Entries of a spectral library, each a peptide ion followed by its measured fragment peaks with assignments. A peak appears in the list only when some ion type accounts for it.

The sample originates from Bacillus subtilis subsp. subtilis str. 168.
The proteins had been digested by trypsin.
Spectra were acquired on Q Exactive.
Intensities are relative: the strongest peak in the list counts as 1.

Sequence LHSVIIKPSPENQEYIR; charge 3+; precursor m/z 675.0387
<pre>
(1232.592 | 1.00) [y10]
(1048.502 | 0.42) [y8]
(822.411 | 0.06) [y6]
(550.334 | 0.05) [b5]
(419.239 | 0.06) [b4-H2O]
(338.181 | 0.12) [b3]
(300.192 | 0.49) [int SVI]
(282.180 | 0.05) [int SVI-H2O]
(251.150 | 0.99) [b2]
(223.156 | 0.21) [a2]
(175.119 | 0.22) [y1]
(136.075 | 0.19) [imm Y]
(110.072 | 0.47) [imm H]
(101.072 | 0.13) [imm Q]
</pre>
Conf.: very high, 99%

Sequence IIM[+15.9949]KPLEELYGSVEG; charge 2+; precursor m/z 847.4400
<pre>
(1390.725 | 0.08) [b12]
(1372.716 | 0.36) [b12-H2O]
(1303.692 | 0.05) [b11]
(1246.677 | 0.13) [b10]
(1083.614 | 0.61) [b9]
(1065.588 | 0.04) [b9-H2O]
(1019.615 | 0.05) [b9-CH4SO]
(970.525 | 0.24) [b8]
(841.484 | 0.05) [b7]
(745.378 | 0.05) [int PLEELY]
(712.437 | 0.05) [b6]
(582.313 | 0.14) [int PLEEL]
(502.306 | 0.07) [b4]
(486.266 | 0.08) [b8^2 iso1]
(485.766 | 0.08) [b8^2]
(469.228 | 0.07) [int PLEE]
(374.212 | 0.25) [b3]
(373.171 | 0.12) [y4-H2O]
(372.176 | 0.05) [int LEE]
(340.187 | 0.08) [int PLE]
(316.151 | 0.04) [int SVE]
(308.124 | 0.09) [int YGS]
(304.151 | 0.13) [y3]
(290.114 | 0.28) [int YGS-H2O]
(276.137 | 0.24) [int M[+15.9949]K]
(244.130 | 0.07) [int GSV]
(243.134 | 0.08) [int LE]
(229.118 | 0.34) [int VE]
(227.175 | 0.25) [b2]
(226.119 | 0.20) [int GSV-H2O]
(221.092 | 0.07) [int YG]
(215.139 | 0.05) [int LE-CO]
(205.082 | 0.29) [y2]
(201.124 | 0.15) [int VE-CO]
(199.181 | 0.39) [a2]
(187.106 | 0.11) [int SV]
(187.072 | 1.00) [y2-H2O]
(159.113 | 0.10) [int SV-CO]
(136.076 | 0.85) [imm Y]
(102.056 | 0.05) [imm E]
</pre>
Conf.: very high, 99%

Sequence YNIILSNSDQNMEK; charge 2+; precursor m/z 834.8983
<pre>
(1278.611 | 0.13) [y11]
(1165.522 | 0.28) [y10]
(1052.437 | 0.25) [y9]
(965.402 | 0.04) [y8]
(851.363 | 0.03) [y7]
(521.242 | 0.06) [y4]
(504.284 | 0.07) [b4]
(391.199 | 0.45) [b3]
(341.223 | 0.04) [int NII]
(278.115 | 1.00) [b2]
(261.090 | 0.04) [b2-NH3]
(136.077 | 0.23) [imm Y]
</pre>
Conf.: very high, 99%